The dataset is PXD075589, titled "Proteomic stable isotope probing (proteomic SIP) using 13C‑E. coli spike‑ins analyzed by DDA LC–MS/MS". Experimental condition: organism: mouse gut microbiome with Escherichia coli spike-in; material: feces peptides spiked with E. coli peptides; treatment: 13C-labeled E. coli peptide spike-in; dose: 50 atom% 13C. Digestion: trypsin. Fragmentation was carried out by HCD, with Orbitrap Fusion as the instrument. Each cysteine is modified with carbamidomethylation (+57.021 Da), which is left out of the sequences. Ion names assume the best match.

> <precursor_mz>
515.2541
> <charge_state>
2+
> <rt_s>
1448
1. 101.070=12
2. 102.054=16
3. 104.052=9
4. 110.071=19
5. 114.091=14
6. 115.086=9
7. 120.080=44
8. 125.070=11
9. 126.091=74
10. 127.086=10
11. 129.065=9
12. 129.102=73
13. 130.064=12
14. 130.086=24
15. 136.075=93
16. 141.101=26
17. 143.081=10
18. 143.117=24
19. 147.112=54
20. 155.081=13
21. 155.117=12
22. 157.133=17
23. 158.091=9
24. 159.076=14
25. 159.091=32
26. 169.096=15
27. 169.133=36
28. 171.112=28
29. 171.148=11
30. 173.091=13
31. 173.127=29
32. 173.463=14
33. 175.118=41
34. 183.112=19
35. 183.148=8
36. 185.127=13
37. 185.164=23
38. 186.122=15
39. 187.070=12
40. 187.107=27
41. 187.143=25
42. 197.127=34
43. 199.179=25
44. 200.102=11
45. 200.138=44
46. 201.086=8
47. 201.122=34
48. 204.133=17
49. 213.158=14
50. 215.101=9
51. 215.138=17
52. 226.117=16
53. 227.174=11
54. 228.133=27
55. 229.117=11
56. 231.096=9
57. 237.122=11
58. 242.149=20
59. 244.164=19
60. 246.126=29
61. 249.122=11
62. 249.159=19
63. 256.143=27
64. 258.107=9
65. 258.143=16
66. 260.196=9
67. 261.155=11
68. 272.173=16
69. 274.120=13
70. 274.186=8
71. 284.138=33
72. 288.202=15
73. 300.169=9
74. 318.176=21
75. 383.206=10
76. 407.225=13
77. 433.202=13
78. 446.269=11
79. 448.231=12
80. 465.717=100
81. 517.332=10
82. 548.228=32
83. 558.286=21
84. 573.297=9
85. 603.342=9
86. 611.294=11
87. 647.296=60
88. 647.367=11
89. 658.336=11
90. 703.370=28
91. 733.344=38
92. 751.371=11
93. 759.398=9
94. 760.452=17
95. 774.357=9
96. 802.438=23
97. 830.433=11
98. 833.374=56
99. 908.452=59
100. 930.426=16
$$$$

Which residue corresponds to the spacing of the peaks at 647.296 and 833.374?
Delta = 186.078; match: tryptophan (W) (residue mass 186.079).

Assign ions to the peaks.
{"465.717": "y8++", "129.102": "y1-H2O", "647.296": "y6", "833.374": "y7", "147.112": "y1", "169.133": "a2", "197.127": "b2", "159.091": "immonium W", "548.228": "y5", "187.107": "y2-NH3", "130.086": "y1-NH3", "318.176": "y3", "204.133": "y2", "930.426": "y8", "186.122": "y2-H2O", "433.202": "y4", "383.206": "b3"}

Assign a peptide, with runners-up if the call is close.
1. VPWVDDNGK (confidence 0.99)

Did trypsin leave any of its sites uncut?
Zero missed sites.

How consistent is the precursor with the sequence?
The m/z should be 515.2536 in theory, so the error is +0.9 ppm.

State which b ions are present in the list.
b2 and b3.

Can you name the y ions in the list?
y1, y2, y3, y4, y5, y6, y7 and y8.